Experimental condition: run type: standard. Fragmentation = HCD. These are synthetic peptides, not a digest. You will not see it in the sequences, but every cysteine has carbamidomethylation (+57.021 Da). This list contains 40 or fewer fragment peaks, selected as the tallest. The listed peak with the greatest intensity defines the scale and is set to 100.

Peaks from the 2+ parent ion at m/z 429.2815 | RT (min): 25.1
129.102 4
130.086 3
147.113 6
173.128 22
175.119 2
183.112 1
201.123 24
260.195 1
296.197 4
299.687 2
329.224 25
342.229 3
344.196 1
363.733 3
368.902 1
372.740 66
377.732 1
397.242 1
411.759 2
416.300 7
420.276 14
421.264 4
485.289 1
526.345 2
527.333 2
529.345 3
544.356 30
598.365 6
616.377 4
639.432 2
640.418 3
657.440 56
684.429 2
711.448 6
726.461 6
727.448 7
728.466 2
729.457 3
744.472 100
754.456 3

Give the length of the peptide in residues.
7 residues in total.

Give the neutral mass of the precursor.
856.548 Da, which is the difference m/z − 1.00728 multiplied by 2.

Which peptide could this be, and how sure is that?
ISLQRLK
Match confidence: secure, 99%
Other possibilities: none close

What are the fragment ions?
y6 744.472, y6++ 372.740, y5 657.440, y4 544.356, y5++ 329.224, b2 201.123, a2 173.128, parent-H2O++ 420.276, y6-NH3 727.448, y3 416.300, b6 711.448, b5 598.365, y1 147.113, y6-H2O 726.461, b3-H2O 296.197, y1-H2O 129.102, y6-H2O++ 363.733, y1-NH3 130.086, y5-NH3 640.418, y4-H2O 526.345, y4-NH3 527.333, b5++ 299.687, b2-H2O 183.112, y2 260.195

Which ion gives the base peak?
The peak at m/z 744.472 comes from y6, that is, the last 6 residues (SLQRLK), charge 1+.